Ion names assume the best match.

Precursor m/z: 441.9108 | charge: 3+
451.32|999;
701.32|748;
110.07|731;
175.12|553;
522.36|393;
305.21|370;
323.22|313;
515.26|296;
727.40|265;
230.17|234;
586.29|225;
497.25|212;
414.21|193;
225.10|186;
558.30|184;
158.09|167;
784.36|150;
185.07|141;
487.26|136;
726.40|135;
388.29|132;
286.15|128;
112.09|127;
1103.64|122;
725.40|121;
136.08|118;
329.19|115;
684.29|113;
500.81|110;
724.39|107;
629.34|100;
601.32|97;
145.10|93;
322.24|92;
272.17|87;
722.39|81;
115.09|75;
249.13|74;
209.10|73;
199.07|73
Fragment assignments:
451.32	y1
522.36	y2
286.15	b2
414.21	b3
515.26	b4
586.29	b5
701.32	b6
497.25	b4-H2O
249.13	b4-H2O++
684.29	b6-NH3
784.36	b7-H2O
487.26	a4
558.30	a5
112.09	immonium R-NH3
305.21	whole tag
Shortlist:
1. REQTADTAK[TMTpro] (prob. 99%)
Modified residues: a TMTpro tag on K9
Calculated monoisotopic mass: 1322.7115 Da
Error: -0.7 ppm
Intensity explained: 50%
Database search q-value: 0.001
Source protein: Msx2-interacting protein (Spen, Q62504)
Protein positions: 1332-1340
Neutral mass: 1322.711 Da

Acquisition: Source species: Mus musculus. Sample details: material: chondrocytes; extract: total protein (unenriched); fraction: 07. Protease used: trypsin. Spectra from Orbitrap Fusion Lumos.